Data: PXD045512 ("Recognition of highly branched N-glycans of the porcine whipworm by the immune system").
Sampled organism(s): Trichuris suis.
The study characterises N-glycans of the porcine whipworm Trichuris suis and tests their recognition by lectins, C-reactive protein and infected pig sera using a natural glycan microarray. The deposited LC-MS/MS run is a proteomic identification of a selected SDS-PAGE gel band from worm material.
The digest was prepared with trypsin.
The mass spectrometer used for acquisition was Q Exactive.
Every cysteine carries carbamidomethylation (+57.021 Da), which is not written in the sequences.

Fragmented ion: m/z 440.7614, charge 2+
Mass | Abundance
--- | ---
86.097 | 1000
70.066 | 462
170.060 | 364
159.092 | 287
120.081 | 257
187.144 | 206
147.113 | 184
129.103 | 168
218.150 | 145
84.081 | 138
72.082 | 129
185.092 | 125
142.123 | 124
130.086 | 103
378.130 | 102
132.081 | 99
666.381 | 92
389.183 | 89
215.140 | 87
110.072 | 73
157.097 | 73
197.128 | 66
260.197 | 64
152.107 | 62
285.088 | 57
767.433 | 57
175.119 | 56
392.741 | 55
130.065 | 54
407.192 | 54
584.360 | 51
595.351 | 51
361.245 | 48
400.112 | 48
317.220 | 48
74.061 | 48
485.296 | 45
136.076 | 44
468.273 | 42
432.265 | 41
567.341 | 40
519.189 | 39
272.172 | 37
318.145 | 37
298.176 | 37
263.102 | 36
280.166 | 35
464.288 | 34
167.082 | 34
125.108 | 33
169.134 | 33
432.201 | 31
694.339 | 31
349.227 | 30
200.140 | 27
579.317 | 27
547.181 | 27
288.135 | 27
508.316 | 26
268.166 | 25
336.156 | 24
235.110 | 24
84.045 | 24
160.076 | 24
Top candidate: LTASFTIK
Est. probability: 99%
Other candidates: none found
Calculated mass: 879.5066 Da; Bond coverage: 7 of 7; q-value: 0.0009; Organism: Trichuris suis; Residues the ladder does not order: none
Matched peaks: [(74.061, "T immonium"), (84.081, "K-NH3 immonium"), (86.097, "L/I immonium"), (120.081, "F immonium"), (129.103, "y1-H2O"), (130.086, "y1-NH3"), (147.113, "y1"), (187.144, "a2"), (197.128, "b2-H2O"), (215.140, "b2"), (260.197, "y2"), (268.166, "b3-H2O"), (298.176, "y5^2+"), (318.145, "int. SFT-H2O"), (336.156, "int. SFT"), (361.245, "y3"), (407.192, "int. TASF"), (508.316, "y4"), (595.351, "y5"), (666.381, "y6"), (767.433, "y7")]